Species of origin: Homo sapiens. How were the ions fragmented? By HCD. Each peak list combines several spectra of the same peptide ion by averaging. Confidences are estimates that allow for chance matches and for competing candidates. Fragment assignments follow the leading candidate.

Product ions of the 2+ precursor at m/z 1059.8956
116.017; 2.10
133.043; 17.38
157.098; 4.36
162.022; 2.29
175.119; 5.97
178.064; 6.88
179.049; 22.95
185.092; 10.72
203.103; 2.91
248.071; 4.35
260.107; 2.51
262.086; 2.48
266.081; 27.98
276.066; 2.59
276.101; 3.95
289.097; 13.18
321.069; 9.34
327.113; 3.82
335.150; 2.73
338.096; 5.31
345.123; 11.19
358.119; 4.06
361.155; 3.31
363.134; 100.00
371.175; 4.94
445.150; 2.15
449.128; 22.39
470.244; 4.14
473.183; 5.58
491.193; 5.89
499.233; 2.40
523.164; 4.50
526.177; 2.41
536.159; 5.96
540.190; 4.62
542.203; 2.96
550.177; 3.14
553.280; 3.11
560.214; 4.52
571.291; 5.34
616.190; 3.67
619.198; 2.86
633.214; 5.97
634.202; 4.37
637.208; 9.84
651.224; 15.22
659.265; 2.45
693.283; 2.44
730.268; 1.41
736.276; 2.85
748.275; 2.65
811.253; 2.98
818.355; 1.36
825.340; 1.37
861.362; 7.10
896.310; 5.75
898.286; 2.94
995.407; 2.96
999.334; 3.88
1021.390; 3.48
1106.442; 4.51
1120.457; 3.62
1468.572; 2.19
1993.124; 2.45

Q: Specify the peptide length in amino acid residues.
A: Peptide length = 17 residues.

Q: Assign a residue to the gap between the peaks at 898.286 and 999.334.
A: The peaks are 101.048 apart, matching threonine (T) with residue mass 101.048.

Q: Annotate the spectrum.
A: 179.049 is y1 +C(+57.02), 266.081 is y2 +S, 491.193 is y4 +QP, 811.253 is y6 +C(+57.02)C(+57.02), 898.286 is y7 +S, 999.334 is y8 +T, 203.103 is b2 +TT, 363.134 is b3 +C(+57.02), 523.164 is b4 +C(+57.02), 651.224 is b5 +Q, 748.275 is b6 +P, 861.362 is b7 +I, 1021.390 is b8 +C(+57.02), 1120.457 is b9 +V, 1468.572 is b12 +TSC(+57.02), 248.071 is y2-H2O, 473.183 is y4-H2O, 185.092 is b2-H2O, 345.123 is b3-H2O, 633.214 is b5-H2O, 634.202 is b5-NH3, 730.268 is b6-H2O, 260.107 is int. C(+57.02)V, 262.086 is int. TC(+57.02), 289.097 is int. C(+57.02)Q, 321.069 is int. C(+57.02)C(+57.02), 361.155 is int. C(+57.02)VT, 371.175 is int. PIC(+57.02), 449.128 is int. C(+57.02)C(+57.02)Q, 470.244 is int. PIC(+57.02)V, 499.233 is int. C(+57.02)QPI, 536.159 is int. SC(+57.02)C(+57.02)Q, 550.177 is int. TC(+57.02)C(+57.02)Q, 571.291 is int. PIC(+57.02)VT, 133.043 is immonium C(cam)

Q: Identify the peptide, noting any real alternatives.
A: TTC(+57.02)C(+57.02)QPIC(+57.02)VTSC(+57.02)C(+57.02)QPSC(+57.02), 0.99

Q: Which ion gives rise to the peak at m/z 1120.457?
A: The ion b9 gives the peak at m/z 1120.457; it corresponds to the first 9 residues (TTCCQPICV), charge 1+.

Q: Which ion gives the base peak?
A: The annotation at m/z 363.134 is b3, which stands for the first 3 residues (TTC), charge 1+.

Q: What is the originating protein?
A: Keratin-associated protein 9-3 (KRTAP9-3, Q9BYQ3), residues 59 to 75.

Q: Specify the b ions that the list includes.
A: b2, b3, b4, b5, b6, b7, b8, b9 and b12.